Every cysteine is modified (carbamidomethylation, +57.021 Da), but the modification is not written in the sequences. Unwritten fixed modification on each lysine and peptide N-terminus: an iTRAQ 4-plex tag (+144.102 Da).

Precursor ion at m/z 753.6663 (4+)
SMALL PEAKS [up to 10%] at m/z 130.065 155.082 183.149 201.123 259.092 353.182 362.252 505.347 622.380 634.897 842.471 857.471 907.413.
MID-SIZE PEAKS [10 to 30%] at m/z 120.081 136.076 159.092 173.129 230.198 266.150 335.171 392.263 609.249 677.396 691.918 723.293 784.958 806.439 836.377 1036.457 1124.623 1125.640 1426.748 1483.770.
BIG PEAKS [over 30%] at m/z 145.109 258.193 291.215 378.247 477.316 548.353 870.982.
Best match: IPIGTLRPYLNWN[Deamidated]GPPASLEEAVSK
Estimated confidence: almost certain
Calculated monoisotopic mass: 3010.6371 Da
Precursor mass error: -0.3 ppm
Cleavages seen: 12 of 24
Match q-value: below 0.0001
Observed mass: 3010.636 Da
Peak identities: 136.08 (immonium Y), 145.11 (cleaved tag), 155.08 (internal GP), 159.09 (immonium W), 173.13 (internal SL-CO), 201.12 (internal SL), 230.20 (a1), 258.19 (b1), 259.09 (internal EE), 266.15 (internal PPA), 291.22 (y1), 353.18 (internal PPAS), 378.25 (y2), 477.32 (y3), 548.35 (y4), 634.90 (b10++), 677.40 (y5), 691.92 (b11++), 784.96 (b12++), 806.44 (y6), 842.47 (b13++), 870.98 (b14++)

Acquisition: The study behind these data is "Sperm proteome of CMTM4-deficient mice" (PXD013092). Sample organism: Mus musculus. Recorded for this sample: material: sperm; itraq mix: Cmtm4 knockout and wild type. The digesting enzyme was trypsin. The spectra were recorded on Q Exactive.